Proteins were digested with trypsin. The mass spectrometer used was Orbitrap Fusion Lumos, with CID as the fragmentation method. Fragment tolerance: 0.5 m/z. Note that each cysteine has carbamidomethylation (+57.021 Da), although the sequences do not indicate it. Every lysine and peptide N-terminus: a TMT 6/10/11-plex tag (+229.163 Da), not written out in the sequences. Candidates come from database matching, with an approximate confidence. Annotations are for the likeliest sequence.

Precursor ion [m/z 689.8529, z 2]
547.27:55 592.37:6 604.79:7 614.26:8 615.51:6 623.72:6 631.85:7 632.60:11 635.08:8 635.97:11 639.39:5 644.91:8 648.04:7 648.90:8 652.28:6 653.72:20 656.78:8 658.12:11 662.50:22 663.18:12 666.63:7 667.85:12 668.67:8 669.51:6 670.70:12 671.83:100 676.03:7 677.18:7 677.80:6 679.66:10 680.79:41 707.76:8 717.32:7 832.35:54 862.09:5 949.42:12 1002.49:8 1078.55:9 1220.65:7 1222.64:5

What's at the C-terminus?
R, arginine.

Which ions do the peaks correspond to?
ion	m/z
y5	547.27
y6 +D	662.50
y9 +SAE	949.42
y10 +E	1078.55
b5	717.32
b6 +D	832.35
b8 +GL	1002.49
p-H2O(2+)	680.79

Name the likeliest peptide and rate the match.
AESAEDGLTTR, secure, 99%

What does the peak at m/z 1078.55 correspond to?
m/z 1078.55: y10, the last 10 residues (ESAEDGLTTR), charge 1+.